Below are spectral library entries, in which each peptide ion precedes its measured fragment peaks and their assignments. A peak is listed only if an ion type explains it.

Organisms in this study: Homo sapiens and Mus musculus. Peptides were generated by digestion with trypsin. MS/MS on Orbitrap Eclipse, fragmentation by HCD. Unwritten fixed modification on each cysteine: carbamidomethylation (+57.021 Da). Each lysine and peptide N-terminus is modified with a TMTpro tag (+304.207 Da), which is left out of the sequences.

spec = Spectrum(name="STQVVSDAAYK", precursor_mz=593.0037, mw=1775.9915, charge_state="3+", mz_array=[136.075,159.076,169.097,175.071,187.071,187.108,203.066,274.103,284.124,302.135,305.214,345.140,392.247,451.320,475.284,493.294,603.343,614.383,621.353,685.420,692.426,703.394,720.421,756.458,819.489,871.482,889.494,958.517,1021.547], intensity_array=[17,2,2,2,3,2,6,8,4,2,13,2,9,55,10,16,7,37,100,17,10,4,79,5,8,2,2,4,4], label=["imm. Y","internal DA-CO","internal VS-H2O","internal SD-CO","internal DA","internal VS","internal SD","internal SDA","internal VSD-H2O","internal VSD","tag ion","internal SDAA","b1","y1","b2-H2O","b2","b3-H2O","y2","b3","y3","a4","b4-NH3","b4","y4","b5","y5","b6-NH3","y6","b7"])
Chance of being right: 0.99

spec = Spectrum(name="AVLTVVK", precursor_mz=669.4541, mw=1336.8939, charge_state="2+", mz_array=[173.129,201.123,213.160,296.197,300.192,305.215,314.207,348.257,376.252,413.276,447.325,451.320,475.320,550.389,560.409,588.404,649.457,660.450,661.457,671.442,689.452,732.494,750.505,760.525,770.510,788.520,845.580,859.595,863.588,887.588,962.657], intensity_array=[2,2,2,9,2,33,4,28,100,4,16,67,80,50,7,66,25,2,6,27,63,2,33,8,34,36,2,2,26,25,14], label=["internal TV-CO","internal TV","internal VL","internal VLT-H2O","internal TVV","tag ion","internal VLT","a1","b1","internal VLTV","a2","y1","b2","y2","a3","b3","y3","prec-H2O++","a4","b4-H2O","b4","y4-H2O","y4","a5","b5-H2O","b5","y5-H2O","a6","y5","b6","y6"])
Chance of being right: 0.99